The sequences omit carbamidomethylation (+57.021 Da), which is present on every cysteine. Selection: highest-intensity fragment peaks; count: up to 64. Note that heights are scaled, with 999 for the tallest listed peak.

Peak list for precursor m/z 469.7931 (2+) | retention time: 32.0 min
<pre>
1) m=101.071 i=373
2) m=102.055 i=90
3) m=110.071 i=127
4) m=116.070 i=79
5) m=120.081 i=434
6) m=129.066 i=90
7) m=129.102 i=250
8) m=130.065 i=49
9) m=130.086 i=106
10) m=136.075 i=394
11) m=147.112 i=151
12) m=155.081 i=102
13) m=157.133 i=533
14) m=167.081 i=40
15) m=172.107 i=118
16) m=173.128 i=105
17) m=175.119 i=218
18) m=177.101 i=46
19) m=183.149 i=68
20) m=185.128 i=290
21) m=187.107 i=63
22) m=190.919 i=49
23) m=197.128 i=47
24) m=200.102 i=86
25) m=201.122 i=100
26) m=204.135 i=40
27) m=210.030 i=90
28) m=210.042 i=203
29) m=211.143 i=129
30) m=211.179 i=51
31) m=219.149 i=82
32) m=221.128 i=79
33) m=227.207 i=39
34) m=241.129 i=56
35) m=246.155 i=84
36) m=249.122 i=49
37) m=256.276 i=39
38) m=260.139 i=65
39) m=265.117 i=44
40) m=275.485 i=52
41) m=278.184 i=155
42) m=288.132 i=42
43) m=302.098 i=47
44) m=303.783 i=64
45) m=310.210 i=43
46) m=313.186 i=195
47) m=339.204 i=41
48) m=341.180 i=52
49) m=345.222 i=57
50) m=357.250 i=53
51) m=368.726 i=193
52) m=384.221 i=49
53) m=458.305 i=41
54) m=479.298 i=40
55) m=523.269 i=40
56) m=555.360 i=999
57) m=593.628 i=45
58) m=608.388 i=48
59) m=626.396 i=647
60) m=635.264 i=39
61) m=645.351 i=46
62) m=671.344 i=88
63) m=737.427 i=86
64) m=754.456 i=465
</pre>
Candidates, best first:
1. ALQAPLVAR (secure, 99%)
Mods: none
Chemical formula: C42H75N13O11
Calculated mass: 937.5709 Da
Precursor error: +0.8 ppm
Matched intensity: 53%
Bond coverage: 7 of 8
Protein: Spectrin alpha chain, non-erythrocytic 1-like (LOC116308157, A0A6P8J9G7)
Measured neutral mass: 937.572 Da
Order not shown by the fragments: A1-L2
Annotation: 175.119 (y1 +R), 246.155 (y2 +A), 345.222 (y3 +V), 458.305 (y4 +L), 555.360 (y5 +P), 278.184 (y5^2+), 626.396 (y6 +A), 754.456 (y7 +Q), 185.128 (b2 +AL), 313.186 (b3 +Q), 384.221 (b4 +A), 737.427 (y7-NH3), 157.133 (a2), 172.107 (internal QA-CO), 183.149 (internal PL-CO), 200.102 (internal QA), 211.143 (internal PL), 310.210 (internal PLV), 101.071 (imm Q)

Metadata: The sample originates from Actinia fragacea. Experimental condition: extract: SDT buffer protein extract, trypsin digest. Digestion protease: trypsin. Tandem mass spectra were obtained on Q Exactive HF by means of HCD fragmentation.